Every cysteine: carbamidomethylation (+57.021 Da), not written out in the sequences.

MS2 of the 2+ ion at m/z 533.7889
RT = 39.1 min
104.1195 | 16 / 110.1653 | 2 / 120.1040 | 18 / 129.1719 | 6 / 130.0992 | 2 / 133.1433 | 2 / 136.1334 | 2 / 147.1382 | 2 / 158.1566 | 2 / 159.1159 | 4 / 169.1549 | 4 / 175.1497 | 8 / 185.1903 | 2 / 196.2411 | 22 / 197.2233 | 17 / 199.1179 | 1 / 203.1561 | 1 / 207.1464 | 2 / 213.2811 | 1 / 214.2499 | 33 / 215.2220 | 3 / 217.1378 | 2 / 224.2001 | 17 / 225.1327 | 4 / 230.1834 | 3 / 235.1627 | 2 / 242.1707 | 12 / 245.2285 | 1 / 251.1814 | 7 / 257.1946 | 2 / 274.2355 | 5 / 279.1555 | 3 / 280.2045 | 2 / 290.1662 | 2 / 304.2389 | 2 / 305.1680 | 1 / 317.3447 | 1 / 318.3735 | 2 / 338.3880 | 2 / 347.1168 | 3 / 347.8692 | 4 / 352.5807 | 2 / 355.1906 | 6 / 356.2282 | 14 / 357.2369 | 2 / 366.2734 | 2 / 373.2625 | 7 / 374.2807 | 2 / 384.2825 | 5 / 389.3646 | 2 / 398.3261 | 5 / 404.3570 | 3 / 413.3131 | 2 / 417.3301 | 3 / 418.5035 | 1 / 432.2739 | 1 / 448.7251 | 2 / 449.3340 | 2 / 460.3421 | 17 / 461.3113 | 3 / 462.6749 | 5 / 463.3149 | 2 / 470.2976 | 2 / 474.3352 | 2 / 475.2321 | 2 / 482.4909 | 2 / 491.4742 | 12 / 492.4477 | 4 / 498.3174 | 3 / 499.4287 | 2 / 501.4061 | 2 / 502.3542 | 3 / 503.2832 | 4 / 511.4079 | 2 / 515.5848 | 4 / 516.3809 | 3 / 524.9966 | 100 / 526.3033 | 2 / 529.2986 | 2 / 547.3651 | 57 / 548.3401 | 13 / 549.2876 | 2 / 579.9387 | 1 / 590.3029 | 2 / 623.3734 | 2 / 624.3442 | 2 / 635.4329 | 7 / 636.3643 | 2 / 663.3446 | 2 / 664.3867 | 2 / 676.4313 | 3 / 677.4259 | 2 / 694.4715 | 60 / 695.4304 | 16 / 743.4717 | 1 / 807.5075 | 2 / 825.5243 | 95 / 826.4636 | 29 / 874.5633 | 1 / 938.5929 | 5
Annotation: y3 +VVR at 373.26, y3-NH3 at 356.23
Best hit: QIMFSSVVR (tentative)
Observed mass: 1065.563 Da

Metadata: Sample details: run type: standard. The technique used to fragment the peptides was HCD. Origin: chemical peptide synthesis.